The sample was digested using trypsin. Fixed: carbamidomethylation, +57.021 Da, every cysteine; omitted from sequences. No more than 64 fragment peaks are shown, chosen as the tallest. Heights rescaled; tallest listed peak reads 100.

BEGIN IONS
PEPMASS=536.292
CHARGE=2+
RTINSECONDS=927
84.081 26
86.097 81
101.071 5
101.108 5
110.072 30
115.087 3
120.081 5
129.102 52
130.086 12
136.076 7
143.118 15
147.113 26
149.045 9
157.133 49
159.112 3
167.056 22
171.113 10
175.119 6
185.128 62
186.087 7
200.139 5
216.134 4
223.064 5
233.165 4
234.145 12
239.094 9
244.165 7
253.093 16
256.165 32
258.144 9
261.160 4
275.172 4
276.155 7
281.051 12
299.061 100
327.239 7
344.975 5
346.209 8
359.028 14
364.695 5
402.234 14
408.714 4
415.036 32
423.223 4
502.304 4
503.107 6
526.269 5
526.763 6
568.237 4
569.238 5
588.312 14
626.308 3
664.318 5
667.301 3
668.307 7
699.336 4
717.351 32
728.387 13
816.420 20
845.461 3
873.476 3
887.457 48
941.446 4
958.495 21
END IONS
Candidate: IAAVENQAQK
Chance of being right: 0.99
Mods: none; Calculated monoisotopic mass: 1070.5720 Da; Matched intensity: 56%; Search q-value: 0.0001
Identified fragments: 147.113: y1, 275.172: y2, 346.209: y3, 588.312: y5, 717.351: y6, 816.420: y7, 408.714: y7++, 887.457: y8, 958.495: y9, 185.128: b2, 256.165: b3, 129.102: y1-H2O, 130.086: y1-NH3, 258.144: y2-NH3, 699.336: y6-H2O, 157.133: a2, 143.118: internal AV-CO, 171.113: internal AV, 84.081: imm(K-NH3), 86.097: imm(L/I), 101.071: imm(Q), 101.108: imm(K)